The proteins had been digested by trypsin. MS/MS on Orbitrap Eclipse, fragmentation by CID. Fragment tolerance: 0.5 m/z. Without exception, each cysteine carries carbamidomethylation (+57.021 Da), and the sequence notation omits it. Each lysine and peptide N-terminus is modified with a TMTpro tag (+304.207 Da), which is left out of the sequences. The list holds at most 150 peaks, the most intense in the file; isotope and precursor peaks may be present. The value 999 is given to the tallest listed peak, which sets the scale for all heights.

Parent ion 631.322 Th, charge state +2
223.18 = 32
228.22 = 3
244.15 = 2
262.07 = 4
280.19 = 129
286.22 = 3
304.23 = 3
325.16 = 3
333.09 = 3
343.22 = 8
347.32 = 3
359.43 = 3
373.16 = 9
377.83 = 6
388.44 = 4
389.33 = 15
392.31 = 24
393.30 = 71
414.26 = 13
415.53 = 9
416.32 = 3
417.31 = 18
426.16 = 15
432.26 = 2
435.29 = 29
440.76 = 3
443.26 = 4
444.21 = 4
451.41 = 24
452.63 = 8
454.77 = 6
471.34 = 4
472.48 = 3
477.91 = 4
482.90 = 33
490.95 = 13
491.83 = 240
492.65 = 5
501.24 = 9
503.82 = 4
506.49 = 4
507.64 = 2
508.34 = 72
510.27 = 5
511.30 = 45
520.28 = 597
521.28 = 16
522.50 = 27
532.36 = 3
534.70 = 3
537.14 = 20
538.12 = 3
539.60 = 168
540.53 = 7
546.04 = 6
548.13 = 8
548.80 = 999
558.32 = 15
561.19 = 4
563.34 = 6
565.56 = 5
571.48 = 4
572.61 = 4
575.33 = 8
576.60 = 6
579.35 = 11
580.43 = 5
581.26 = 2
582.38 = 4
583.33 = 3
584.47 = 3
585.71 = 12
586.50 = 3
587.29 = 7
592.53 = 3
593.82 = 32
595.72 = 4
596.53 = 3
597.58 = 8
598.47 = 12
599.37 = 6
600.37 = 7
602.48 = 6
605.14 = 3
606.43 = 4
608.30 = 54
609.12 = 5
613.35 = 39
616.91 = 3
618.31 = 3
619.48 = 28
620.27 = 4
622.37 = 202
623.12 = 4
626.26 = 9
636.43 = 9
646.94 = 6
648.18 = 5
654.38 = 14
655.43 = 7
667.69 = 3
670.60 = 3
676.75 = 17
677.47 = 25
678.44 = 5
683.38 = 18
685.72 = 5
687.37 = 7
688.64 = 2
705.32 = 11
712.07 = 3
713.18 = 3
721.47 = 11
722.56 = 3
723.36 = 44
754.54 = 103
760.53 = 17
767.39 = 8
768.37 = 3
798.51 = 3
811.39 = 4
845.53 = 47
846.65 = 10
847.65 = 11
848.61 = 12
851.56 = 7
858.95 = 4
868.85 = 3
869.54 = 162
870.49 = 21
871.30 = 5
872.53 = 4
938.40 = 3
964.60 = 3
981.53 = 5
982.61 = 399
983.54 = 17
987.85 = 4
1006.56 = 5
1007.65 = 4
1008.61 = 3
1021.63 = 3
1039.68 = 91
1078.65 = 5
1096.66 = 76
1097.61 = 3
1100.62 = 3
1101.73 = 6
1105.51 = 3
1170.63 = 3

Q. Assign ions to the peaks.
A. 223.18 y2, 280.19 y3, 392.31 b1, 393.30 y4, 508.34 y5, 511.30 a2, 539.60 b2, 540.53 b2 13C, 608.30 b3-H2O, 609.12 b3-H2O 13C, 622.37 parent-H2O 2+, 723.36 y8, 754.54 b5, 869.54 b6, 982.61 b7, 983.54 b7 13C, 1039.68 b8, 1096.66 b9, 1097.61 b9 13C

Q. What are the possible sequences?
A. {"SFSGADLGGF": "99%"}